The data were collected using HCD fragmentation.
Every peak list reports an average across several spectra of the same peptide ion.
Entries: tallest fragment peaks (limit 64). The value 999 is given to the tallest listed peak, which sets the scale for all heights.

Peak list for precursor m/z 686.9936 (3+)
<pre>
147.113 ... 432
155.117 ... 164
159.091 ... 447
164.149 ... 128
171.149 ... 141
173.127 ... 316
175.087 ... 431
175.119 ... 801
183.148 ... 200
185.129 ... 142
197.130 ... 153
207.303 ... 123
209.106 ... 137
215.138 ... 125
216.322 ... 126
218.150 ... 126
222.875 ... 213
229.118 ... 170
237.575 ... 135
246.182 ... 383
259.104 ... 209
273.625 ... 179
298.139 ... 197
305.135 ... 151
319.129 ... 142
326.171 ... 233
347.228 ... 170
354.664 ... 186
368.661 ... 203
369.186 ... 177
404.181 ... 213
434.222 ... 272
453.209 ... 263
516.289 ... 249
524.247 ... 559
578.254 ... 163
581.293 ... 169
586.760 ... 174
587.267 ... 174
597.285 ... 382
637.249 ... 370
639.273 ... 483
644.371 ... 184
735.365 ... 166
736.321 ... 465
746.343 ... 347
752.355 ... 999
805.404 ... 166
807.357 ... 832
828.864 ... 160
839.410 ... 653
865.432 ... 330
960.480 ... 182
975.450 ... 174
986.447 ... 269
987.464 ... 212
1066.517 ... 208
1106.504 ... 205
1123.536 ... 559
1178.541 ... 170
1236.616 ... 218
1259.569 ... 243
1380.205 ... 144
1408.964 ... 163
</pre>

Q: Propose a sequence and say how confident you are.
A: HANPC(cam)GVAI(ox)GNSILDAYDR - 99%

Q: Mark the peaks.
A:
175.119 y1
209.106 b2
229.118 internal LD
259.104 internal GNS
305.135 b3-18
319.129 b6^2
368.661 b7^2
404.181 b8^2
453.209 y3
524.247 y4
637.249 b6
639.273 y5
736.321 b7
752.355 y6
807.357 b8
865.432 y7
975.450 b10-18
1066.517 y9
1106.504 y10-17
1123.536 y10